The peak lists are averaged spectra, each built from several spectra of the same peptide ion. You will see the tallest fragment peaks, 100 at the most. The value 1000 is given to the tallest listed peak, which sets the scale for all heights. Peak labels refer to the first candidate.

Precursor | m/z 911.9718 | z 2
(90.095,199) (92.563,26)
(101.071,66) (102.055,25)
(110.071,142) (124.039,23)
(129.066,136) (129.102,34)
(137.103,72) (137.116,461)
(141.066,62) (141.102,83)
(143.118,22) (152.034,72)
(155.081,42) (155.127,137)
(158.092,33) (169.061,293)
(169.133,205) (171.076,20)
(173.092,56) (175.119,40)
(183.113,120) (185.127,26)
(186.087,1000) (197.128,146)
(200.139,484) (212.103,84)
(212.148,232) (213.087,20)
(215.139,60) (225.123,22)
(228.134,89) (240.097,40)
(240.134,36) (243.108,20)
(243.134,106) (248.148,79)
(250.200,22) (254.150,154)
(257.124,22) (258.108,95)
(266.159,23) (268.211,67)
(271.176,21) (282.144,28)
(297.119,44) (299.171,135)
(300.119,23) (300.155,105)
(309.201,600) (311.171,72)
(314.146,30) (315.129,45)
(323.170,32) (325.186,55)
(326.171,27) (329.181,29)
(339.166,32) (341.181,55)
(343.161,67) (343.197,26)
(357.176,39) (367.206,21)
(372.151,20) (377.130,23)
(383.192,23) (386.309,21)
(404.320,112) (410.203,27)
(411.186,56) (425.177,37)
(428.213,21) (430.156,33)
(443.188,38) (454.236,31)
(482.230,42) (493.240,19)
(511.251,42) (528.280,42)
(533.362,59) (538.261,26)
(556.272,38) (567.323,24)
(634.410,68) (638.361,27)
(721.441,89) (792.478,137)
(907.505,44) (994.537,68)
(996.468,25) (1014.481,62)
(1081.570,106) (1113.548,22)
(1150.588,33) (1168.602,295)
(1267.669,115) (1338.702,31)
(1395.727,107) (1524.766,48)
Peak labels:
155.127 y1+ +K(+8.01)
268.211 y2+ +L
404.320 y3+ +K(+8.01)
533.362 y4+ +E
634.410 y5+ +T
721.441 y6+ +S
792.478 y7+ +A
907.505 y8+ +D
994.537 y9+ +S
1081.570 y10+ +S
1168.602 y11+ +S
1267.669 y12+ +V
1338.702 y13+ +A
1395.727 y14+ +G
1524.766 y15+ +E
186.087 b2+ +GQ
299.171 b3+ +I
428.213 b4+ +E
556.272 b6+ +GA
137.116 y1-H2O+
250.200 y2-H2O+
386.309 y3-H2O+
1150.588 y11-H2O+
169.061 b2-NH3+
282.144 b3-NH3+
410.203 b4-H2O+
411.186 b4-NH3+
538.261 b6-H2O+
158.092 a2+
271.176 a3+
528.280 a6+
228.134 int. GAV
240.097 int. EGA-H2O
258.108 int. EGA
300.155 int. IEG
357.176 int. EGAV
367.206 int. TEK(+8.01)
377.130 int. SSSD
454.236 int. STEK(+8.01)
101.071 Q immonium
102.055 E immonium
Top hit: GQIEGAVSSSDASTEK(+8.01)LK(+8.01)
Conf.: 99%
Formula: C62[13C]12H127N17[15N]4O31
Theoretical neutral mass: 1821.9291 Da
Backbone bonds with an ion: 16 of 17
Source protein: Ribose-5-phosphate isomerase A (rpiA, P0A7Z0)

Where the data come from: Origin (species): Escherichia coli. Fragmentation: HCD.